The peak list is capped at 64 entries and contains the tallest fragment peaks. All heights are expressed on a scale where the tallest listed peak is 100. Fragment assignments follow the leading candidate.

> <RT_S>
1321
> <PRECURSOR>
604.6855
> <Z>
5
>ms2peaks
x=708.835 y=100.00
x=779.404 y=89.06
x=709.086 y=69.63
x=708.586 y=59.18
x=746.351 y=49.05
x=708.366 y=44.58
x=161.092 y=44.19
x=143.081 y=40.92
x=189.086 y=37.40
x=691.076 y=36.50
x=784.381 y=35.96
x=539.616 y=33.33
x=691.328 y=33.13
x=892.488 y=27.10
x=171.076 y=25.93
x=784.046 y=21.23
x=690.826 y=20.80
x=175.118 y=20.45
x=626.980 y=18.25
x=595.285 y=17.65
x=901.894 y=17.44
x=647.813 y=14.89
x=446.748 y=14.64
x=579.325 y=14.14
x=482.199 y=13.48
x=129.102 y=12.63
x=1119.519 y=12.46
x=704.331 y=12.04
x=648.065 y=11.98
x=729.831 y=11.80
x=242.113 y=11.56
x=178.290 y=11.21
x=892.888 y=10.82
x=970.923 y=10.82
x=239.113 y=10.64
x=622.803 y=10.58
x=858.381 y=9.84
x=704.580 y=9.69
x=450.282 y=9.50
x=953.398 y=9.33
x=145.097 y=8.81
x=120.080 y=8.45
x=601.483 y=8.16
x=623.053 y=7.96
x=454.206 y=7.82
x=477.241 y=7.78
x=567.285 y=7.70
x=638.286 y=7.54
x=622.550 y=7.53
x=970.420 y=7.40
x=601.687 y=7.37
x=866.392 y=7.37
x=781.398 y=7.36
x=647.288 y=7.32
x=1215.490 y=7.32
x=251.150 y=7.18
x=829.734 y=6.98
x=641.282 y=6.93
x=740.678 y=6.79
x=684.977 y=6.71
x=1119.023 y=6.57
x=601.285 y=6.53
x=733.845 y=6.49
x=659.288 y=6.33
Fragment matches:
779.40	y(6)
746.35	y(19)^3
708.37	y(5)
161.09	a(2)
189.09	b(2)
784.38	y(20)^3 isotope
539.62	y(13)^3
892.49	y(7)
171.08	b(2)-18
784.05	y(20)^3
175.12	y(1)
626.98	y(15)^3
446.75	y(7)^2
579.33	y(4)
1119.52	y(19)^2 isotope
242.11	b(3)-18
239.11	TH internal
450.28	y(3)
120.08	imm(F)
601.48	precursor-17^5 isotope
601.69	precursor-17^5 2nd isotope
251.15	HL internal
829.73	y(21)^3
1119.02	y(19)^2
601.29	precursor-17^5
Candidate: STAGDTHLGGEDFDNRMVSHLAEEFKR
Chance of being right: 0.90
Next best: none close
Chemical formula: C127H195N39O45S
Calculated mass: 3018.3890 Da
Error: +0.7 ppm
Backbone bonds with an ion: 12 of 26
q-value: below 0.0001
Neutral mass: 3018.391 Da
Residues whose order the peaks leave open: S1-T2, A3-T6, G9-D12, F13-D14, N15-H20, F25-K26

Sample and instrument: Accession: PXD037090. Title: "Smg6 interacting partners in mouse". The sample comes from Mus musculus. Conditions of this sample: material: chromatoid body from testis; genotype: Smg6 germ-cell conditional knockout (Ngn3-Cre); extract: DDX4 immunoprecipitation (chromatoid body isolation). The peptides come from proteins digested with trypsin. Acquired on LTQ Orbitrap Elite with HCD.